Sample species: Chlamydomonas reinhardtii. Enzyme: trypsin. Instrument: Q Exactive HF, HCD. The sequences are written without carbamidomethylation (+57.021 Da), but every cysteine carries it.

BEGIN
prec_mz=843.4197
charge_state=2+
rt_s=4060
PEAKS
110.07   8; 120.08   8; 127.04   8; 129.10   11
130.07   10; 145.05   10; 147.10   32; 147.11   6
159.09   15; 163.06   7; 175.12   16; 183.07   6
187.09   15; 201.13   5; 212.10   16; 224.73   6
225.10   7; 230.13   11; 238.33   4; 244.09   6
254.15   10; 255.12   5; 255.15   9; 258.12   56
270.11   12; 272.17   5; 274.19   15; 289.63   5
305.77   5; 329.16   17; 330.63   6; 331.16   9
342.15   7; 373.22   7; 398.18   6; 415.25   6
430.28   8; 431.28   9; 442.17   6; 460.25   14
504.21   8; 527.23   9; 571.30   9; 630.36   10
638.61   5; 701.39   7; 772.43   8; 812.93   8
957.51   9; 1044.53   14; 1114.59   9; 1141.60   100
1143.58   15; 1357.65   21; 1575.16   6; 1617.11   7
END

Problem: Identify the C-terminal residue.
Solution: R (arginine).

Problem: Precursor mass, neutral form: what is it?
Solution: 1684.825 Da, obtained as 2 × (m/z − 1.00728).

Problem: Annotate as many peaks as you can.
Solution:
mz,ion
1141.60,y13
258.12,b2
1357.65,y15
329.16,b3
175.12,y1
159.09,immonium W
1044.53,y12
460.25,y4
230.13,a2
630.36,y6
957.51,y11
571.30,y13^2+
527.23,b5-H2O
772.43,y8
373.22,y3
701.39,y7
398.18,b4-H2O

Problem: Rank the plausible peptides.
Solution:
  AWASEPSGGAAAGLSPTR (0.98)

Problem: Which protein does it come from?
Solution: Cyclic nucleotide-binding domain-containing protein (CHLRE_08g367950v5, A0A2K3DH11), residues 885 to 902.

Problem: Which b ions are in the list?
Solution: b2 and b3.